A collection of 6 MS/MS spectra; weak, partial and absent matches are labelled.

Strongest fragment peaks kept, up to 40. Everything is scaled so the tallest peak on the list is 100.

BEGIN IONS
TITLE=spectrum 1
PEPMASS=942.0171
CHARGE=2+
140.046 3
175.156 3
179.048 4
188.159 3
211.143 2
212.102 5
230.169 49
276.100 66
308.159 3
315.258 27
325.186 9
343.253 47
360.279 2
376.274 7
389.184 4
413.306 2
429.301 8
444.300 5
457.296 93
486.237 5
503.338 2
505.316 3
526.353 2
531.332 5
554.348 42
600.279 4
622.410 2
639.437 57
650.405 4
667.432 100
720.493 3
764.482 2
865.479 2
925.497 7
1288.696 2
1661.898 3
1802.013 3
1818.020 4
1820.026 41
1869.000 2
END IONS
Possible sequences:
1) [TMT6plex]-ITSPLM[Oxidation]ESSSVEK[TMT6plex] via the M+1 peak [0.70]
Explained peaks: intact tag at 230.169, b1+ at 343.253, a1+ at 315.258, y1+ at 376.274, b3+ at 531.332, b2+ at 444.300, y2+ at 505.316, a3+ at 503.338, y6+ at 865.479

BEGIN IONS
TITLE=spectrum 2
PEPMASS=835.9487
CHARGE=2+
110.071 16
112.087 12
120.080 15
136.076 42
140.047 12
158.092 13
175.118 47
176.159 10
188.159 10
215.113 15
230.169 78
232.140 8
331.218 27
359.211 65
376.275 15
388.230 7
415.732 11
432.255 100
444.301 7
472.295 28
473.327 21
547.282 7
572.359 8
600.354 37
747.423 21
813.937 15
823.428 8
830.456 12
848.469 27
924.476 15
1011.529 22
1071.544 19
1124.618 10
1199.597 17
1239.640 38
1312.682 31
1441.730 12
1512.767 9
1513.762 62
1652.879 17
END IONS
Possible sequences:
1) [TMT6plex]-ELQFTYLDTVGR [0.99]
Explained peaks: y4+ at 432.255, intact tag at 230.169, b1+ at 359.211, y1+ at 175.118, immonium Y at 136.076, b8+ at 1239.640, b3+ at 600.354, y11+ at 1312.682, b2+ at 472.295, b5+ at 848.469, a1+ at 331.218, b6+ at 1011.529, b4+ at 747.423, y9+ at 1071.544, y10+ at 1199.597, y2-NH3+ at 215.113, immonium F at 120.080, y8+ at 924.476, y1-NH3+ at 158.092, immonium R-NH3 at 112.087, b5-H2O+ at 830.456, b7+ at 1124.618, a3+ at 572.359, y7+ at 823.428, y2+ at 232.140, y5+ at 547.282, a2+ at 444.301

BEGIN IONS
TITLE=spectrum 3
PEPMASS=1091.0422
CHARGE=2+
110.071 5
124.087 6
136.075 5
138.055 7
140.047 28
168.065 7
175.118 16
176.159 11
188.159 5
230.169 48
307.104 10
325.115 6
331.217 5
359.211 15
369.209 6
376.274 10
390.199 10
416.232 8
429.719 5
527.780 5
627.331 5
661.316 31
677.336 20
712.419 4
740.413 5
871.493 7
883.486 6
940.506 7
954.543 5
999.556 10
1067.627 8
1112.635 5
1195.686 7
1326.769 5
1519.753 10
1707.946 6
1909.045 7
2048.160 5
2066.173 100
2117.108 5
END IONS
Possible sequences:
1) [TMT6plex]-C[Carbamidomethyl]VGDPGSYLLPDGC[Carbamidomethyl]LTAR via the M+1 peak [0.60]
Explained peaks: intact tag at 230.169, b4+ at 661.316, y6+ at 677.336, y1+ at 175.118, b1+ at 390.199, y14+ at 1519.753, immonium Y at 136.075

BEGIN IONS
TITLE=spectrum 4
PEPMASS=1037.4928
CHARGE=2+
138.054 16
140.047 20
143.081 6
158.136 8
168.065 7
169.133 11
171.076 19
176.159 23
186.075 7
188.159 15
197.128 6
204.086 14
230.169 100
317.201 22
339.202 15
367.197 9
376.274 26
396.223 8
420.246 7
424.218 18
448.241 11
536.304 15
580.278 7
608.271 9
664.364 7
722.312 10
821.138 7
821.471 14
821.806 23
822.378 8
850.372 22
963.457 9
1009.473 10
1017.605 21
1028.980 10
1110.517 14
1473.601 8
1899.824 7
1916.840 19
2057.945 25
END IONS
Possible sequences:
1) [TMT6plex]-SMC[Carbamidomethyl]NQITGQC[Carbamidomethyl]QC[Carbamidomethyl]K[TMT6plex] via the M+1 peak [0.99]
Explained peaks: intact tag at 230.169, y1+ at 376.274, b5+ at 850.372, b1+ at 317.201, y2+ at 536.304, y7+ at 1110.517, b2+ at 448.241, y6+ at 1009.473, b4+ at 722.312, b6+ at 963.457, b3+ at 608.271, a5+ at 822.378, a3+ at 580.278, a2+ at 420.246, y3+ at 664.364

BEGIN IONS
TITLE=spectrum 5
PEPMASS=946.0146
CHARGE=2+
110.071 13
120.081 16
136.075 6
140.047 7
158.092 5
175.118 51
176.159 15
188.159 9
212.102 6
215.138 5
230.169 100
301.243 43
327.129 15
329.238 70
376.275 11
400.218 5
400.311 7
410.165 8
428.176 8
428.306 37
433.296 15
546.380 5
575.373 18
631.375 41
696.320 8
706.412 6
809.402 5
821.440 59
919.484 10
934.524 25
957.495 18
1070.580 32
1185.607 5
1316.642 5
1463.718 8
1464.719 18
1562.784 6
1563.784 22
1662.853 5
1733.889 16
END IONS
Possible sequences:
1) [TMT6plex]-VVFMDIPNDTILER [0.99]
Explained peaks: intact tag at 230.169, b1+ at 329.238, b5+ at 821.440, y1+ at 175.118, a1+ at 301.243, y5+ at 631.375, b2+ at 428.306, y9+ at 1070.580, b6+ at 934.524, y8+ at 957.495, b3+ at 575.373, immonium F at 120.081, internal PND at 327.129, internal PNDT at 428.176, y12+ at 1463.718, a2+ at 400.311, y13+ at 1562.784, b4+ at 706.412, internal PN at 212.102, y1-NH3+ at 158.092, y10+ at 1185.607, y3-NH3+ at 400.218, internal TI at 215.138, y11+ at 1316.642

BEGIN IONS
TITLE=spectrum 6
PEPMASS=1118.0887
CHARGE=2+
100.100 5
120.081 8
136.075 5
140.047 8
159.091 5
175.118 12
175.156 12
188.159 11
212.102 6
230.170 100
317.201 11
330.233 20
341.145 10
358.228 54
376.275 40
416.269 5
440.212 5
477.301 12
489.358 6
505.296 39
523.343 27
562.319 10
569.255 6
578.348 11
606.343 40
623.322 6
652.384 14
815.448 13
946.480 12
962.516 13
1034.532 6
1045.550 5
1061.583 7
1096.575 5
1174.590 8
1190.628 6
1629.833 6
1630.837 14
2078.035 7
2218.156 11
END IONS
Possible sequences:
1) [TMT6plex]-SVSGLTFYDWESTELIR via the M+3 peak [0.25]
Explained peaks: intact tag at 230.170, y1+ at 175.118, b1+ at 317.201, immonium F at 120.081, b2+ at 416.269, immonium Y at 136.075, immonium W at 159.091

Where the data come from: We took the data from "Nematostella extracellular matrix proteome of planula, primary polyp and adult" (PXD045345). Taxonomy: Nematostella vectensis. Enzymatic digestion was performed using trypsin. Instrument = Q Exactive.